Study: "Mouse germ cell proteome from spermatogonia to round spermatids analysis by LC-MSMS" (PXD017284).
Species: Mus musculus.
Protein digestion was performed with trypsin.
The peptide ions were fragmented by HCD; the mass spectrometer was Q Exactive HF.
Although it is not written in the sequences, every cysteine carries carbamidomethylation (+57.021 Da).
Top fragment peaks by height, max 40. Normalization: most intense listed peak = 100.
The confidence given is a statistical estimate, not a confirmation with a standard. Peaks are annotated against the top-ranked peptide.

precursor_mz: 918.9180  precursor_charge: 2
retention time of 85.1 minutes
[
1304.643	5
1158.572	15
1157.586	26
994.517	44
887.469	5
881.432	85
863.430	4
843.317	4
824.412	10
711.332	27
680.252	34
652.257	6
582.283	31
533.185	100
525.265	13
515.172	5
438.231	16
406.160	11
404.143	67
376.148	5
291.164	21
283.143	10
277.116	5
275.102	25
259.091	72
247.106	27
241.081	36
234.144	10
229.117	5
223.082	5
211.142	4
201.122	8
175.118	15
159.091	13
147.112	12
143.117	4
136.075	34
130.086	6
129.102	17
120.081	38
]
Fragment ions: 120.081: imm(F), 129.102: y1-H2O, 130.086: y1-NH3, 136.075: imm(Y), 147.112: y1, 234.144: y2, 241.081: int EE-H2O, 247.106: a2, 259.091: int EE, 275.102: b2, 277.116: int EF, 291.164: y3, 376.148: a3, 404.143: b3, 406.160: int EEF, 438.231: y4, 515.172: b4-H2O, 525.265: y5, 533.185: b4, 582.283: y6, 652.257: a5, 680.252: b5, 711.332: y7, 824.412: y8, 843.317: b6, 863.430: y9-H2O, 881.432: y9, 994.517: y10, 1157.586: y11, 1304.643: y12
First choice: [Gln->pyro-Glu]-QYEEFYIGLEGSFGSK
Estimated confidence: 0.99
Calculated mass: 1835.8254 Da
Precursor mass error: -2.1 ppm
Protein: DNA replication licensing factor MCM3 (Mcm3, P25206)
Location: 94-109
Protein's organism: Mus musculus
Neutral mass: 1835.821 Da